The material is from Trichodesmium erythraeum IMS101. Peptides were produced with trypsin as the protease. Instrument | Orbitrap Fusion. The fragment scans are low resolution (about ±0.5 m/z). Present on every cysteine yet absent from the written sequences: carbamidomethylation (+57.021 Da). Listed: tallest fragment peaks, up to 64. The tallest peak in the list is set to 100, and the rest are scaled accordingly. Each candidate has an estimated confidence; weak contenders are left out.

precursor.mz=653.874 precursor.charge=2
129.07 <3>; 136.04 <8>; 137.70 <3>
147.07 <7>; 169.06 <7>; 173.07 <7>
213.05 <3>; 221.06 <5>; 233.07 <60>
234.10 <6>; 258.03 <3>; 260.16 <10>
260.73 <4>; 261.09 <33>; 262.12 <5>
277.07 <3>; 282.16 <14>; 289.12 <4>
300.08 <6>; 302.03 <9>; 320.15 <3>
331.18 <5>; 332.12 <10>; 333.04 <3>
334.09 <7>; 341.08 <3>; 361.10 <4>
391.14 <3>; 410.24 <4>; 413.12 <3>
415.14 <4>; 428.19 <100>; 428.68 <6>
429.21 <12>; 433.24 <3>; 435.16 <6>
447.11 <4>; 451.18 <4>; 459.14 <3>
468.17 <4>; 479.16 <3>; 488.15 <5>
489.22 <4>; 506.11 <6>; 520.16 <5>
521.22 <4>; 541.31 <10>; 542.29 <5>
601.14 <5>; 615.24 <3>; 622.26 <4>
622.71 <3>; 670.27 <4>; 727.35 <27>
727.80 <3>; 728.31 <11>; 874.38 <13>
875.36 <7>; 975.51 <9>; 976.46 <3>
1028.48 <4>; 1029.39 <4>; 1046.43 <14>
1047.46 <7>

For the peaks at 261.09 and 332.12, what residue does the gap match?
The residue mass of alanine (A) is 71.04, which matches the gap of 71.03.

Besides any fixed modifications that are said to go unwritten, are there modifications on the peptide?
No modification to report.

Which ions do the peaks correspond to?
y1-H2O = 129.07 | y1 = 147.07 | a2 = 233.07 | y2 = 260.16 | b2 = 261.09 | y3 = 331.18 | b3 = 332.12 | y4-H2O = 410.24 | b4-H2O = 415.14 | y4 = 428.19 | b4 = 433.24 | y5 = 541.31 | y6 = 670.27 | y7 = 727.35 | y8 = 874.38 | y8 iso1 = 875.36 | y9 = 975.51 | b9 = 976.46 | y10-H2O = 1028.48 | y10 = 1046.43

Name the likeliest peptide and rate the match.
LFATFGEIPALK (0.99)

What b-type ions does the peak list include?
b2, b3, b4 and b9.

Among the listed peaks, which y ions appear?
y1, y2, y3, y4, y5, y6, y7, y8, y9 and y10.